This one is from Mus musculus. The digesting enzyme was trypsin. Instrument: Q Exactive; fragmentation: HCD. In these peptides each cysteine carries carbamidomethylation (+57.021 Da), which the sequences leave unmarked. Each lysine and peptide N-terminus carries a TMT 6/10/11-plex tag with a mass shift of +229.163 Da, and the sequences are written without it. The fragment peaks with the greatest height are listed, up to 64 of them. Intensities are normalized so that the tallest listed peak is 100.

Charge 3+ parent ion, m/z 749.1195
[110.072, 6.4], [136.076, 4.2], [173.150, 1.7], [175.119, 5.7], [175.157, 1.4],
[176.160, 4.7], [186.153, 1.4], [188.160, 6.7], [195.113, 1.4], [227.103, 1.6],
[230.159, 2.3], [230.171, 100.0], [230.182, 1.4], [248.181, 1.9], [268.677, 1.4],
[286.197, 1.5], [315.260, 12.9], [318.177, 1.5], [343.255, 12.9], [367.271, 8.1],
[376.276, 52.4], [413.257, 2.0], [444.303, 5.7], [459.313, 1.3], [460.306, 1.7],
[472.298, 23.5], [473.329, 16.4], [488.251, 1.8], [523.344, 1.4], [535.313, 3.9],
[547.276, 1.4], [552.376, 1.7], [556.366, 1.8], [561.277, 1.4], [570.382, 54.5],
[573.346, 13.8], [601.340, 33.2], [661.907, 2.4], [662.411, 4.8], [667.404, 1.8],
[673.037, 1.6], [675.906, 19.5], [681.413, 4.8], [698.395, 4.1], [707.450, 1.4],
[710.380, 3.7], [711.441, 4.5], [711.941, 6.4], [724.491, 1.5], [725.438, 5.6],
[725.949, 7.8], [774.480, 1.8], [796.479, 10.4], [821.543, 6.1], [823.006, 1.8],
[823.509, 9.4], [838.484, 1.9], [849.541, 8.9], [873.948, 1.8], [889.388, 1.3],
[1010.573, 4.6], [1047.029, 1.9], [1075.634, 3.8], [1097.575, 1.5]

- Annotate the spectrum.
  376.276 (y1), 473.329 (y2), 570.382 (y3), 796.479 (y5), 725.949 (y9^2), 774.480 (y10^2), 823.006 (y11^2), 343.255 (b1), 472.298 (b2), 601.340 (b3), 698.395 (b4), 675.906 (b8^2), 725.438 (b9^2), 838.484 (b11^2), 681.413 (y4-H2O), 315.260 (a1), 444.303 (a2), 573.346 (a3), 195.113 (int(PP)), 227.103 (int(EP)), 459.313 (int(TK)), 556.366 (int(PTK)), 849.541 (int(PPPTKV)), 230.171 (whole tag)

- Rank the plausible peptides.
  - IEEPPPTKVPEPPK - 0.99

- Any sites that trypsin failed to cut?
  1 missed: after K8.